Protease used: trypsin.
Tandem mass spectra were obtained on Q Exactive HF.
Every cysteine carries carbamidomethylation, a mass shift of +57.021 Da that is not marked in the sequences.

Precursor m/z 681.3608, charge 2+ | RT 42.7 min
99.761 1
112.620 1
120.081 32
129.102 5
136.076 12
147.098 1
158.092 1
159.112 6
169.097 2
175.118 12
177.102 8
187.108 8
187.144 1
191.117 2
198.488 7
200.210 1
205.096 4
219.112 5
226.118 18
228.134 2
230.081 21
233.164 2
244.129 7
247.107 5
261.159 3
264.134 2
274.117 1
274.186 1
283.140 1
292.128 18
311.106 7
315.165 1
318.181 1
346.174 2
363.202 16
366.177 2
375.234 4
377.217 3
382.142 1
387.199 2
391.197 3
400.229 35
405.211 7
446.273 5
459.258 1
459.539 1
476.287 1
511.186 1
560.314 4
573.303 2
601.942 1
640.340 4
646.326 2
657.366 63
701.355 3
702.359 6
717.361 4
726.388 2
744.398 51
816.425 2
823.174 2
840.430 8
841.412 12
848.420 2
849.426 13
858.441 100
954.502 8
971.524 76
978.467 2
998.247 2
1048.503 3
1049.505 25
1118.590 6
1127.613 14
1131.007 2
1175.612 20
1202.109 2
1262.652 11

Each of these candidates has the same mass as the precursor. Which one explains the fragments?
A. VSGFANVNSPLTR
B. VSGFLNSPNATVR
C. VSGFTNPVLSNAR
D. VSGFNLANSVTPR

Answer: B, VSGFLNSPNATVR. Matches (b and y ions) = 8 for A, 15 for B, 9 for C and 9 for D.

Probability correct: 99%
Annotation:
| m/z | ion |
|---|---|
| 175.118 | y1 |
| 274.186 | y2 |
| 375.234 | y3 |
| 446.273 | y4 |
| 560.314 | y5 |
| 657.366 | y6 |
| 744.398 | y7 |
| 858.441 | y8 |
| 971.524 | y9 |
| 1118.590 | y10 |
| 1175.612 | y11 |
| 1262.652 | y12 |
| 187.108 | b2 |
| 244.129 | b3 |
| 391.197 | b4 |
| 158.092 | y1-NH3 |
| 640.340 | y6-NH3 |
| 726.388 | y7-H2O |
| 840.430 | y8-H2O |
| 841.412 | y8-NH3 |
| 954.502 | y9-NH3 |
| 169.097 | b2-H2O |
| 226.118 | b3-H2O |
| 159.112 | a2 |
| 363.202 | a4 |
| 177.102 | int(GF-CO) |
| 205.096 | int(GF) |
| 228.134 | int(LN) |
| 233.164 | int(FL-CO) |
| 261.159 | int(FL) |
| 274.117 | int(SGF-H2O) |
| 283.140 | int(PNA) |
| 292.128 | int(SGF) |
| 315.165 | int(LNS) |
| 318.181 | int(GFL) |
| 405.211 | int(SGFL) |
| 120.081 | imm F |
Probably co-isolated: YM(+15.99)AEFSVDPQR/2 at m/z 679.80, with b2 311.106, b3 382.142, y3 400.229, b4 511.186, y6 701.355, y7 848.420, y9 1048.503